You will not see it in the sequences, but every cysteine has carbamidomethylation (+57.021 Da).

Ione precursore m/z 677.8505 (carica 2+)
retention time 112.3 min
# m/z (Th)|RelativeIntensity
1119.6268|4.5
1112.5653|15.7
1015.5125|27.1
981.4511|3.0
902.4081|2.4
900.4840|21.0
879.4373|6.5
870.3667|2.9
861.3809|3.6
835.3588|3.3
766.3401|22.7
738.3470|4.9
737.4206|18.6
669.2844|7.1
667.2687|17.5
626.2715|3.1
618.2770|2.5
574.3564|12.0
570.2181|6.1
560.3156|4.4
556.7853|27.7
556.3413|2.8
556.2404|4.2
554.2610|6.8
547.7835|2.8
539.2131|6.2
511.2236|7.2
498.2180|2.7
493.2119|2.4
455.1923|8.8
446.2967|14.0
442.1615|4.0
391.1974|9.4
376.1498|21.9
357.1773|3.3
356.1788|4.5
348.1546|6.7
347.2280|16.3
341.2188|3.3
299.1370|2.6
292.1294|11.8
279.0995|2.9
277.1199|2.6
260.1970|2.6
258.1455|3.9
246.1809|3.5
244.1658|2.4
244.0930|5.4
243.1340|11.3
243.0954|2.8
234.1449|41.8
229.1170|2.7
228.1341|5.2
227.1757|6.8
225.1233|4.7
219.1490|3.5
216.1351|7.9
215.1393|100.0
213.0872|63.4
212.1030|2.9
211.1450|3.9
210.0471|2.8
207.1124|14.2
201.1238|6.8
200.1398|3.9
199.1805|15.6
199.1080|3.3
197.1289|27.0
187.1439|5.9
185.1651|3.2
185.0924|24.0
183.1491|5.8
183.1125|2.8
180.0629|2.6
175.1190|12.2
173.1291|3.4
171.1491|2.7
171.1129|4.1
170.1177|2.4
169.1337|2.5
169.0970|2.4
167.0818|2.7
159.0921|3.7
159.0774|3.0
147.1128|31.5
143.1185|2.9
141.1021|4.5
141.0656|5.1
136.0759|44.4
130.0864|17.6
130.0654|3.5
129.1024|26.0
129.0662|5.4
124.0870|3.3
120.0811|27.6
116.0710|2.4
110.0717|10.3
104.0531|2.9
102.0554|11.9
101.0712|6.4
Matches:
1) ELPDYYQVISK, 0.99
Mods: none | Chemical formula: C63H95N13O20 | Calculated monoisotopic mass: 1353.6816 Da | Error: +3.6 ppm | Intensity explained: 70% | Bonds covered: 9 of 10 | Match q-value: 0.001 | Protein's organism: Caenorhabditis elegans | Precursor neutral mass: 1353.686 Da
Peak labels:
- y1, 147.1128
- y2, 234.1449
- y3, 347.2280
- y4, 446.2967
- y5, 574.3564
- y6, 737.4206
- y7, 900.4840
- y8, 1015.5125
- y9, 1112.5653
- y9(2+), 556.7853
- b2, 243.1340
- b5, 618.2770
- y1-H2O, 129.1024
- y1-NH3, 130.0864
- y2-H2O, 216.1351
- y5-H2O, 556.3413
- y9-H2O(2+), 547.7835
- b2-H2O, 225.1233
- a1, 102.0554
- a2, 215.1393
- int IS-CO, 173.1291
- int IS-H2O, 183.1125
- int LP-CO, 183.1491
- int PD-CO, 185.0924
- int QV-CO, 200.1398
- int IS, 201.1238
- int LP, 211.1450
- int PD, 213.0872
- int QV, 228.1341
- int DY, 279.0995
- int YQ, 292.1294
- int QVI, 341.2188
- int PDY, 376.1498
- int YQV, 391.1974
- int DYY, 442.1615
- int YYQ, 455.1923
- int PDYY, 539.2131
- int YYQV, 554.2610
- int DYYQ, 570.2181
- int PDYYQ, 667.2687
- int PDYYQV, 766.3401
- Imm-Q, 101.0712
- Imm-Y, 136.0759

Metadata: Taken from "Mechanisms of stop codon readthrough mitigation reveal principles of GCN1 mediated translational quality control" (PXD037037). Organisms in this study: Caenorhabditis elegans and Homo sapiens. Proteins were proteolysed with trypsin. MS2 spectra: HCD, acquired on Q Exactive HF.